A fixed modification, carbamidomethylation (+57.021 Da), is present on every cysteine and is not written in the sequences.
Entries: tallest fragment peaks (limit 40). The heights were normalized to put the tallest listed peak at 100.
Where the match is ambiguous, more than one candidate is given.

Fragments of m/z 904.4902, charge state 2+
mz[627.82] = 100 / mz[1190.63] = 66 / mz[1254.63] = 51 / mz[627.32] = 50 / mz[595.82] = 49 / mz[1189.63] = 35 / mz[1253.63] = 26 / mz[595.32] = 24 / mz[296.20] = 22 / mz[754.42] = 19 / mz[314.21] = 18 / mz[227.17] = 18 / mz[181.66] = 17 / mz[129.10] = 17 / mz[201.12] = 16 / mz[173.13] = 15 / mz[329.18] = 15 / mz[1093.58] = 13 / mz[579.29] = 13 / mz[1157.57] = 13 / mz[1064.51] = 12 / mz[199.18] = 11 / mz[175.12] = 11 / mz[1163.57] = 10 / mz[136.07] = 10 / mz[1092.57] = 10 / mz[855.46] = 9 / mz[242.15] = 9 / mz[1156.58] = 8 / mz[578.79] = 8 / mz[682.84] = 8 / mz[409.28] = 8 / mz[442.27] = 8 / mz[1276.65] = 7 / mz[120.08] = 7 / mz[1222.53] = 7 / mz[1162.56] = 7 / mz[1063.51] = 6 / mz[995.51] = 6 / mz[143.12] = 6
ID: LLSLQPPGM[Oxidation]TPVSQAPR
Confidence: high, 90%
Precursor mass error: -0.2 ppm
Explained intensity: 41%
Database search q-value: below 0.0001
From protein: Coronin-7 (Coro7, Q9D2V7)
Position in protein: 851-867
Stretches of unproven order: L4-Q5, P7-M9, P11-P16
Matched peaks:
mz[627.82] = 100 [n/a] / mz[1190.63] = 66 [n/a] / mz[1254.63] = 51 [n/a] / mz[627.32] = 50 [y12++] / mz[595.82] = 49 [n/a] / mz[1189.63] = 35 [y12-CH4SO] / mz[1253.63] = 26 [y12] / mz[595.32] = 24 [y12-CH4SO++] / mz[296.20] = 22 [b3-H2O] / mz[754.42] = 19 [y7] / mz[314.21] = 18 [b3] / mz[227.17] = 18 [b2] / mz[181.66] = 17 [n/a] / mz[129.10] = 17 [n/a] / mz[201.12] = 16 [n/a] / mz[173.13] = 15 [n/a] / mz[329.18] = 15 [internal SLQ] / mz[1093.58] = 13 [y11-CH4SO iso1] / mz[579.29] = 13 [n/a] / mz[1157.57] = 13 [n/a] / mz[1064.51] = 12 [n/a] / mz[199.18] = 11 [a2] / mz[175.12] = 11 [y1] / mz[1163.57] = 10 [n/a] / mz[136.07] = 10 [n/a] / mz[1092.57] = 10 [y11-CH4SO] / mz[855.46] = 9 [y8] / mz[242.15] = 9 [n/a] / mz[1156.58] = 8 [y11] / mz[578.79] = 8 [y11++] / mz[682.84] = 8 [n/a] / mz[409.28] = 8 [b4-H2O] / mz[442.27] = 8 [internal LSLQ] / mz[1276.65] = 7 [n/a] / mz[120.08] = 7 [n/a] / mz[1222.53] = 7 [n/a] / mz[1162.56] = 7 [n/a] / mz[1063.51] = 6 [n/a] / mz[995.51] = 6 [n/a] / mz[143.12] = 6 [n/a]

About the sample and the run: Biological source: Mus musculus. Experimental condition: material: keratinocytes; genotype: Cre-inducible TurboID-MAP3K1 transgenic. The proteins were cleaved with trypsin. Acquisition details: instrument Orbitrap Eclipse, fragmentation HCD.